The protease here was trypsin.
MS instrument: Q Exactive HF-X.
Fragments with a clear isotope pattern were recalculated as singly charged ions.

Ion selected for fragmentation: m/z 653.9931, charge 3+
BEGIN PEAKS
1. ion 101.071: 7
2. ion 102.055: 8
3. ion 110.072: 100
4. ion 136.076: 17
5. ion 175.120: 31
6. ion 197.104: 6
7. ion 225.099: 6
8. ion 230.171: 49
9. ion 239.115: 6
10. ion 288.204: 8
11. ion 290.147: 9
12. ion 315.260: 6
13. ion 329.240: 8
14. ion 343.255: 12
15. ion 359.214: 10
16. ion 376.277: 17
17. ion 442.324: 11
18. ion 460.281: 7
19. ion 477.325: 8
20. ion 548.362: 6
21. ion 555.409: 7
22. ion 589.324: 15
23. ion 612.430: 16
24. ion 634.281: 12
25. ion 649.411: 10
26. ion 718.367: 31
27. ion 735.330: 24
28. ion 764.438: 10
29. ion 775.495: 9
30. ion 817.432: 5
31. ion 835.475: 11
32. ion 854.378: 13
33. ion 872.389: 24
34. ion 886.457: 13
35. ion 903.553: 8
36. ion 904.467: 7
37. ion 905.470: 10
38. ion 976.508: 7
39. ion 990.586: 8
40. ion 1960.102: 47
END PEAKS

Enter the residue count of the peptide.
Peptide length = 15 residues.

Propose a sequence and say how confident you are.
[TMT6plex]-VMEEVSAIHTSQEDR
How sure: near certain
Lower-ranked matches: none

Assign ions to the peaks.
175.12: y1
290.15: y2
634.28: y5
735.33: y6
872.39: y7
329.24: b1
460.28: b2
589.32: b3
718.37: b4
817.43: b5
904.47: b6
854.38: y7-H2O
886.46: b6-H2O
239.12: int. HT
101.07: imm(Q)
102.06: imm(E)
110.07: imm(H)
230.17: whole tag